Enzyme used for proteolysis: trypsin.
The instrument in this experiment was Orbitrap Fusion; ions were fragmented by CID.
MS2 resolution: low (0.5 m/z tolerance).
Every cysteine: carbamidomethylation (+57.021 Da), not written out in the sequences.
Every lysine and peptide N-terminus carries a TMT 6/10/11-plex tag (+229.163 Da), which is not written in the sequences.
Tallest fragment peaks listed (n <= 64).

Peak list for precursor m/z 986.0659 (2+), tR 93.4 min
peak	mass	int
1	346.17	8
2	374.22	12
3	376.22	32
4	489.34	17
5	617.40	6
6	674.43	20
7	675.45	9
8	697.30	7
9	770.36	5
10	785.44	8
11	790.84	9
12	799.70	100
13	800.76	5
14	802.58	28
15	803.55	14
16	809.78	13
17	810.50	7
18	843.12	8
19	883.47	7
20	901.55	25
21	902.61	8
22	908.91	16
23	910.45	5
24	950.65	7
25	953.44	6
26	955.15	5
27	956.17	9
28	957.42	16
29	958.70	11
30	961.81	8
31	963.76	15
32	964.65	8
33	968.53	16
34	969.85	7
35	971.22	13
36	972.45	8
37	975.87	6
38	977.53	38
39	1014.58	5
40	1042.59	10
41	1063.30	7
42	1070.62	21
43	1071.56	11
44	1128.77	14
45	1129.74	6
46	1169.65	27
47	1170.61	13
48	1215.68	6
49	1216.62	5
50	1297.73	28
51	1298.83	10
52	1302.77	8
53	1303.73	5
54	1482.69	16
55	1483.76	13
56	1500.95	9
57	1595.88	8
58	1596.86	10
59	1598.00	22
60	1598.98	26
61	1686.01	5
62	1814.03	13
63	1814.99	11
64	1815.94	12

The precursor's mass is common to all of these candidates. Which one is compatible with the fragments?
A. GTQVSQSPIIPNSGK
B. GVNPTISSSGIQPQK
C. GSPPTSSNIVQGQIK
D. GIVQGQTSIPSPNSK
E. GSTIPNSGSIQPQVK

Answer: C, GSPPTSSNIVQGQIK.

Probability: 0.99
Assignments: a2 = 346.17 | b2 = 374.22 | y1 = 376.22 | y2 = 489.34 | y3 = 617.40 | y4 = 674.43 | y4 M+1 = 675.45 | y5-17 = 785.44 | y13^2+ = 799.70 | y5 = 802.58 | y5 M+1 = 803.55 | y14^2+ = 843.12 | y6-18 = 883.47 | y6 = 901.55 | y6 M+1 = 902.61 | b8 = 957.42 | p-18^2+ = 977.53 | y7 = 1014.58 | a9 = 1042.59 | b9 = 1070.62 | b9 M+1 = 1071.56 | y8 = 1128.77 | y8 M+1 = 1129.74 | b10 = 1169.65 | b10 M+1 = 1170.61 | y9 = 1215.68 | y9 M+1 = 1216.62 | b11 = 1297.73 | b11 M+1 = 1298.83 | y10 = 1302.77 | y10 M+1 = 1303.73 | b13 = 1482.69 | b13 M+1 = 1483.76 | y12 = 1500.95 | b14 = 1595.88 | b14 M+1 = 1596.86 | y13 = 1598.00 | y13 M+1 = 1598.98